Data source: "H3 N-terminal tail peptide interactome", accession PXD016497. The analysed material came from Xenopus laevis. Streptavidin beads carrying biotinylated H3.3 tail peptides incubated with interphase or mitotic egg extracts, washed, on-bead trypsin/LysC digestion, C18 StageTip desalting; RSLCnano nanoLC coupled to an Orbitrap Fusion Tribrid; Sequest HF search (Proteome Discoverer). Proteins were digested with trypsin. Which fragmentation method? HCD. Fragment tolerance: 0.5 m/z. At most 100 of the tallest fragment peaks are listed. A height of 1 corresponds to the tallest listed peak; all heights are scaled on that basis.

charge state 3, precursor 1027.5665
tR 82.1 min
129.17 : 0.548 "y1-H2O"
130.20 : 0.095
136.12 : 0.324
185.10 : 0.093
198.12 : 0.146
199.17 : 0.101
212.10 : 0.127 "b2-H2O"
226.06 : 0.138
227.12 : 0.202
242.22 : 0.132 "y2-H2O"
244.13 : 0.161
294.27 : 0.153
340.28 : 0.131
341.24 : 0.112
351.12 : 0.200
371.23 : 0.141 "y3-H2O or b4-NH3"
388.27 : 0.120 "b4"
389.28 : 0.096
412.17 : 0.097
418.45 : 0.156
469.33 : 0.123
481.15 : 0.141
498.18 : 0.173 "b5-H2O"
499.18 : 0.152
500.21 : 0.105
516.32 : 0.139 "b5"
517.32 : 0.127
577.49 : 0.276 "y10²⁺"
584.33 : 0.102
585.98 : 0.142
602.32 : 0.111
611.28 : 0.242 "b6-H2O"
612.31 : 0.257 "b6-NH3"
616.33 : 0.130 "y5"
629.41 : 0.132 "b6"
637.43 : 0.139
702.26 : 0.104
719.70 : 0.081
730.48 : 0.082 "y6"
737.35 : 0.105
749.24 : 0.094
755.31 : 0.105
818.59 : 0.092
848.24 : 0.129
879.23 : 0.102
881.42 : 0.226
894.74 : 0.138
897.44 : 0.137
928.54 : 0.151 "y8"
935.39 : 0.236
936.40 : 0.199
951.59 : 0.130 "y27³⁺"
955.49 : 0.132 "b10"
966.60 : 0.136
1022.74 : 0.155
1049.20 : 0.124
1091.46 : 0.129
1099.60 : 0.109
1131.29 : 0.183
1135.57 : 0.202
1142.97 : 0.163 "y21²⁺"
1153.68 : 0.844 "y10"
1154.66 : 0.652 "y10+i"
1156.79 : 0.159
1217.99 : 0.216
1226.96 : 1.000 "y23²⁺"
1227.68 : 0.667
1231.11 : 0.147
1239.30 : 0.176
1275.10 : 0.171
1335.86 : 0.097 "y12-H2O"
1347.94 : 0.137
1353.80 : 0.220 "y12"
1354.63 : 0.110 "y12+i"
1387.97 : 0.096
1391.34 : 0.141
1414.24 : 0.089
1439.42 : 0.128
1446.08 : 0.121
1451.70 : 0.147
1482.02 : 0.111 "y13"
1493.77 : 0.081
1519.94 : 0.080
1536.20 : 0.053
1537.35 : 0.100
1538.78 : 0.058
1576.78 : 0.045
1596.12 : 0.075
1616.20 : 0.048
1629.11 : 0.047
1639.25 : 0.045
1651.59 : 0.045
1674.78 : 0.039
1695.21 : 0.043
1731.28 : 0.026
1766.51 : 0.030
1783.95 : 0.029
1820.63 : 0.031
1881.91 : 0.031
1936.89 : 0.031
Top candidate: QTASQIPAASLTESTLQTVPQVVNVKELK (almost certain, 99%)
Mods: none | Monoisotopic mass: 3079.6765 Da | Mass error: +0.4 ppm | Bond coverage: 12 of 28 | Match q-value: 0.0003 | Neutral mass: 3079.678 Da | Residues whose order the peaks leave open: Q1-T2, A3-S4, P7-A8, A9-S10, L11-L16, T18-V19, P20-Q21, V25-K29